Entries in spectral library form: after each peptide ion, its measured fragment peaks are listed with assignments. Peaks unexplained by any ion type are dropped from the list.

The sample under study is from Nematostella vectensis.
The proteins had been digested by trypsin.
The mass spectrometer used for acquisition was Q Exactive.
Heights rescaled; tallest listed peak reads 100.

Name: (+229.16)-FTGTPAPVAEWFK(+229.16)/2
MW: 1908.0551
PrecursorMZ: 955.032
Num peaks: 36
159.091 10 imm W
169.096 7 internal-PA
169.133 6 internal-PV-CO
197.127 5 internal-PV
230.169 100 tag ion
268.164 7 internal-APV
349.241 19 a1
365.216 4 internal-PAPV
376.274 40 y1
377.236 35 b1
397.206 8 internal-PVAE
450.289 6 a2
478.283 19 b2
523.341 35 y2
535.305 27 b3
565.295 4 internal-PAPVAE
583.284 3 internal-PVAEW
608.357 32 a4
618.342 7 b4-H2O
636.352 59 b4
709.419 40 y3
776.446 12 a6
804.440 34 b6
838.461 16 y4
909.498 21 y5
972.565 4 a8
1000.562 11 b8
1071.597 7 b9
1105.618 45 y7
1176.656 7 y8
1200.639 15 b10
1273.708 48 y9
1386.713 6 b11
1431.774 8 y11
1532.824 9 y12
1533.793 4 b12
Probability: 99%

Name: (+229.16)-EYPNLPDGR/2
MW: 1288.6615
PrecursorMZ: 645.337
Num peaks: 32
112.087 4 imm R-NH3
136.075 3 imm Y
157.108 2 y1-H2O
158.092 6 y1-NH3
175.118 12 y1
212.102 6 internal-PN
215.113 6 y2-NH3
230.169 29 tag ion
232.139 100 y2
325.185 4 internal-PNL
330.139 2 y3-NH3
331.216 11 a1
359.211 29 b1
375.164 1 internal-YPN
427.191 10 y4-NH3
444.219 6 y4
488.248 1 internal-YPNL
494.279 9 a2
522.274 27 b2
537.264 2 internal-PNLPD
557.302 2 y5
619.327 2 b3
654.318 2 y6-NH3
671.346 2 y6
705.373 3 a4
733.368 23 b4
751.371 2 y7-NH3
768.396 18 y7
818.456 13 a5
846.451 16 b5
931.458 15 y8
1058.531 19 b7
Probability: 99%

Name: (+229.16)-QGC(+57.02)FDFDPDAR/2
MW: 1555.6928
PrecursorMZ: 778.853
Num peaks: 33
112.087 2 imm R-NH3
120.080 4 imm F
158.092 5 y1-NH3
175.118 15 y1
185.091 1 internal-DP-CO
213.086 4 internal-DP
218.058 1 internal-GC(+57.02)
229.128 5 y2-NH3
230.169 21 tag ion
246.155 100 y2
263.102 1 internal-FD
284.122 3 internal-PDA
328.113 1 internal-DPD
330.232 7 a1
344.155 2 y3-NH3
358.227 12 b1
361.181 1 y3
415.248 4 b2
440.225 1 y4-H2O
441.207 6 y4-NH3
458.234 42 y4
547.284 3 a3
575.277 6 b3
694.352 3 a4
720.328 3 y6
722.346 3 b4
837.372 19 b5
956.445 1 a6
984.444 3 b6
1082.435 2 b7-NH3
1099.466 31 b7
1199.474 2 y10
1311.543 6 b9
Probability: 99%